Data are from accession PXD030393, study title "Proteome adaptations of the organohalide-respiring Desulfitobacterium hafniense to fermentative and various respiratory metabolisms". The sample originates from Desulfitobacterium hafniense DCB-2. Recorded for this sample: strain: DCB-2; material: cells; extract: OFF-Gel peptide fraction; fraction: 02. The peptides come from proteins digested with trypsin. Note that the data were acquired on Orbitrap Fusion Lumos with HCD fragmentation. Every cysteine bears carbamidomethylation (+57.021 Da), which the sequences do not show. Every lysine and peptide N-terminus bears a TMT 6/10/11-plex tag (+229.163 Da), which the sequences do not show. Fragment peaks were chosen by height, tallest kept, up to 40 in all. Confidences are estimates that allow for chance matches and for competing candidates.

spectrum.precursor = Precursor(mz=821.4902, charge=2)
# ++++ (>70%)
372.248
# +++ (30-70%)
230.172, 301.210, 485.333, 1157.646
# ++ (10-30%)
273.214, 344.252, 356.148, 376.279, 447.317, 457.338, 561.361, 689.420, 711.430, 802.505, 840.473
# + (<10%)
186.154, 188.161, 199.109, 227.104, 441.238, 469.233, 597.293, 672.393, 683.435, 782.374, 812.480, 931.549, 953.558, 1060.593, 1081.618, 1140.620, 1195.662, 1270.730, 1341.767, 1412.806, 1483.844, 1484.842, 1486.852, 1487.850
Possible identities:
1) AALPEELQNAK, 99%
Mods: only the fixed ones
Molecular formula: C67[13C]8H126N16[15N]2O22
Theoretical neutral mass: 1640.9503 Da
Backbone bonds with an ion: 10 of 10
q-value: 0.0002
Measured neutral mass: 1640.966 Da
Stretches of unproven order: none
Peak assignments:
ion	m/z
internal PE-CO	199.109
internal PE	227.104
tag ion	230.172
a1	273.214
b1	301.210
a2	344.252
internal PEE	356.148
b2	372.248
y1	376.279
y2	447.317
a3	457.338
internal LPEE	469.233
b3	485.333
y3	561.361
internal PEELQ	597.293
y4-NH3	672.393
a5	683.435
y4	689.420
b5	711.430
y5	802.505
parent-H2O(2+)	812.480
b6	840.473
y6	931.549
b7	953.558
y7	1060.593
b8	1081.618
y8-NH3	1140.620
y8	1157.646
b9	1195.662
y9	1270.730
y10	1341.767